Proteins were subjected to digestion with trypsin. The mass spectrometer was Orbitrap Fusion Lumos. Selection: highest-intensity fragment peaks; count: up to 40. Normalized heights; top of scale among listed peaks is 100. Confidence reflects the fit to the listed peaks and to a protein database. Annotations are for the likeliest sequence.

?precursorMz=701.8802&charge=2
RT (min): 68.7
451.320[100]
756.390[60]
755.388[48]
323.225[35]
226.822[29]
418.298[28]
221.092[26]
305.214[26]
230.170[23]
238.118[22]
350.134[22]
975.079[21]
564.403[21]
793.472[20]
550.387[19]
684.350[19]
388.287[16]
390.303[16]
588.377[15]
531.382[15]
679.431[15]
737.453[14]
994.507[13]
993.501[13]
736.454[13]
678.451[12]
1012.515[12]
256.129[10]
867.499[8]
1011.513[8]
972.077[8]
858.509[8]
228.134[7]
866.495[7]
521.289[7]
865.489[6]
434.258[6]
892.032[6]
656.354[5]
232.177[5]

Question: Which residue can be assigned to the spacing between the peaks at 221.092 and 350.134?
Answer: It works out to 129.042, which fits glutamate (E) (residue mass 129.043).

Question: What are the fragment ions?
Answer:
y1 +K[+304.2071]: 451.320
y2 +I: 564.403
y3 +D: 679.431
y4 +N: 793.472
b2 +GY: 221.092
b3 +E: 350.134
whole tag: 305.214

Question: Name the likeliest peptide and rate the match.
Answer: GYEFINDIK[+304.2071] - 99%

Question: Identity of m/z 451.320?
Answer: m/z 451.320: y1, the last residue (K), charge 1+.

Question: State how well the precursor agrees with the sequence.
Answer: We calculate m/z 701.8805, so the error is -0.4 ppm.

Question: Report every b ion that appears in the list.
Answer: b2 and b3.

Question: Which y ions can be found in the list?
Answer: y1, y2, y3 and y4.